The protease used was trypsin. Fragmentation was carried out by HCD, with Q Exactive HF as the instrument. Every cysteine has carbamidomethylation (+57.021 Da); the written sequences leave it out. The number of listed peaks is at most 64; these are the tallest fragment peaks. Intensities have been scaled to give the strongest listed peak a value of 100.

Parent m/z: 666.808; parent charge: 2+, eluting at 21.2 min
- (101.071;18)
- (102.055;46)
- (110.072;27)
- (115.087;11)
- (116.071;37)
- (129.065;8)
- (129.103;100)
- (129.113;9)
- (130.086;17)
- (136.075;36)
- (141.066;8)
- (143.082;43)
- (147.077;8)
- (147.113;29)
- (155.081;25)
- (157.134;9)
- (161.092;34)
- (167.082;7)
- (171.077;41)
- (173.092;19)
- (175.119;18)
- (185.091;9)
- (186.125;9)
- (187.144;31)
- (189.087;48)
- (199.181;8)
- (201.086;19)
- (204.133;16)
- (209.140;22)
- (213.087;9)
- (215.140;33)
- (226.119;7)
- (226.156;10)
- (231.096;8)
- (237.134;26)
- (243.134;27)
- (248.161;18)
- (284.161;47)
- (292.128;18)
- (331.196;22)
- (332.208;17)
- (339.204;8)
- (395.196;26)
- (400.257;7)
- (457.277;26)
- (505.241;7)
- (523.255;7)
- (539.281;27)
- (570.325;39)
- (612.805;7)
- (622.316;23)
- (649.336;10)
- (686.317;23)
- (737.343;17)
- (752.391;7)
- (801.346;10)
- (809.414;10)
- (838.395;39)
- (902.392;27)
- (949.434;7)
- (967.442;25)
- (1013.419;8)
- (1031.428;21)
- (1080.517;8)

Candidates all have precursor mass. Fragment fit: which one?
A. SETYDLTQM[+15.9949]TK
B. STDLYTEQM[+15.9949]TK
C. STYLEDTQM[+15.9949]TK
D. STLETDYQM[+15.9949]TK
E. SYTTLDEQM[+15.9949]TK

Best fit: D
b and y ions that find a matching peak: 4 for A, 5 for B, 5 for C, 9 for D and 4 for E.

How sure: firm, 99%
Ion assignments:
- y1-18, 129.103
- b2, 189.087
- b3-18, 284.161
- immonium E, 102.055
- b2-18, 171.077
- y7-64, 838.395
- immonium Y, 136.075
- a2, 161.092
- y1, 147.113
- y7, 902.392
- y3, 395.196
- y8-64, 967.442
- y5, 686.317
- y5-64, 622.316
- y3-64, 331.196
- y8, 1031.428
- y2, 248.161
- immonium Q, 101.071
- y1-17, 130.086
- y6-64, 737.343
- y6, 801.346
- y8-18, 1013.419
- y9-64, 1080.517
- y4-18, 505.241
- y4, 523.255